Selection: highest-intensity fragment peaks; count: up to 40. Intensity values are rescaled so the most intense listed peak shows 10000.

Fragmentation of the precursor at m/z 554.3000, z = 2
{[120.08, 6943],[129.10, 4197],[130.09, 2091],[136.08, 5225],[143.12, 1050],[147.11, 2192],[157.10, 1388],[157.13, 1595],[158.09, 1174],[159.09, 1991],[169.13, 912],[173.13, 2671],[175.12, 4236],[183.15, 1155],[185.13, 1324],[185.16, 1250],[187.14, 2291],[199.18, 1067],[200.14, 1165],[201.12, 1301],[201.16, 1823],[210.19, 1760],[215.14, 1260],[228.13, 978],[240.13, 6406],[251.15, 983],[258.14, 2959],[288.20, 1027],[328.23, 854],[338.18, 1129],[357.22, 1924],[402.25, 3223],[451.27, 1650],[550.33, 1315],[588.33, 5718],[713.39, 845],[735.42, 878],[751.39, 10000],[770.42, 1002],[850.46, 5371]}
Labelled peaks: 175.12 y1 +R, 402.25 y4 +GIG, 588.33 y5 +W, 751.39 y6 +Y, 850.46 y7 +V, 258.14 b2 +[Carbamyl]-TI, 357.22 b3 +V, 158.09 y1-NH3, 240.13 b2-H2O, 228.13 int GIG, 136.08 Y immonium, 159.09 W immonium
Suggested sequence: [Carbamyl]-TIVYWGIGR [98%]
Mods: carbamylation on the N-terminus
Formula: C52H78N14O13
Precursor mass error: -1.7 ppm
Share of listed intensity explained: 51%
Source protein: DNA mismatch repair protein Msh6 (MSH6, P52701)
Residues: 966-974
Taxon: Homo sapiens
Precursor neutral mass: 1106.585 Da
Residues the ladder does not order: T1-I2, G6-G8

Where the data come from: Source species: Homo sapiens. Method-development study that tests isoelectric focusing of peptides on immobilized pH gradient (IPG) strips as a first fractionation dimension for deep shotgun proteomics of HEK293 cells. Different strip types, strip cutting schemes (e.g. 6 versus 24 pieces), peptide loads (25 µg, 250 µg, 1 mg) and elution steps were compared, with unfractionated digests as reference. Sample details: run type: fraction series; strain: HEK293; material: cells; dose: 250 µg peptide; fraction: 06. Digested with trypsin. Fragmentation was done with HCD.